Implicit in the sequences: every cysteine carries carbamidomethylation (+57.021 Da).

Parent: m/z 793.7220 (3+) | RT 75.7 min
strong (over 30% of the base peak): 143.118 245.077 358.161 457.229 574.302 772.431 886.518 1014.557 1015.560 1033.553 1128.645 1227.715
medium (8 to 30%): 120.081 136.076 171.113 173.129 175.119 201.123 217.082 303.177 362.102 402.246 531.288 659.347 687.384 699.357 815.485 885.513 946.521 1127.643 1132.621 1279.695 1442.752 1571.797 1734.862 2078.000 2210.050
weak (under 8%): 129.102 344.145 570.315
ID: AVMDDLYEYFVSMKLPAQMK
Conf.: high
Other candidates: none in contention
Modifications: none; Elemental formula: C108H167N23O31S3; Share of listed intensity explained: 37%; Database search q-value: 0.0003; Order not shown by the fragments: A1-V2, D4-L6, P16-K20
What each peak is: 574.302: y5, 687.384: y6, 815.485: y7, 946.521: y8, 1033.553: y9, 1132.621: y10, 1279.695: y11, 1442.752: y12, 1571.797: y13, 1734.862: y14, 2078.000: y17, 171.113: b2, 129.102: y1-H2O, 143.118: a2, 344.145: internal-DDL, 362.102: internal-MDD, 120.081: immonium F, 136.076: immonium Y

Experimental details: The digesting enzyme was trypsin. Tandem mass spectra were obtained on Orbitrap Exploris 480.